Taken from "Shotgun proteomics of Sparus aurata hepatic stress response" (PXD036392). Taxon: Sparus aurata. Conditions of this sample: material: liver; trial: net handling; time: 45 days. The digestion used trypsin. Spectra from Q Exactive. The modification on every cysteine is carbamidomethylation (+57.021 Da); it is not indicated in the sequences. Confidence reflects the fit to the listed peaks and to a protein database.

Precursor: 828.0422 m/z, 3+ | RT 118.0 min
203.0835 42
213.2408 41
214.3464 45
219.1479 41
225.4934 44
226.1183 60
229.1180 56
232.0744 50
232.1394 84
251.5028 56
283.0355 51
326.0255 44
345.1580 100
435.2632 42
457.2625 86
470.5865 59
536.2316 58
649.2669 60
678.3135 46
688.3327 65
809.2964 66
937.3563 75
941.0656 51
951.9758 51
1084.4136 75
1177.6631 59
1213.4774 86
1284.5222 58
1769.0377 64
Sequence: CALITEIPAGATAEFQCNGMDGR
Certainty: 90%
Modifications: only the fixed ones; Chemical formula: C102H164N30O36S3; Theoretical neutral mass: 2481.1087 Da; Measured neutral mass: 2481.105 Da
Fragment matches:
203.0835 42 unknown
213.2408 41 unknown
214.3464 45 unknown
219.1479 41 unknown
225.4934 44 unknown
226.1183 60 PAG internal
229.1180 56 unknown
232.0744 50 b2
232.1394 84 y2
251.5028 56 unknown
283.0355 51 unknown
326.0255 44 unknown
345.1580 100 b3
435.2632 42 unknown
457.2625 86 LITE internal
470.5865 59 unknown
536.2316 58 unknown
649.2669 60 y6
678.3135 46 unknown
688.3327 65 b6
809.2964 66 y7
937.3563 75 y8
941.0656 51 unknown
951.9758 51 unknown
1084.4136 75 y9
1177.6631 59 unknown
1213.4774 86 y10
1284.5222 58 y11
1769.0377 64 unknown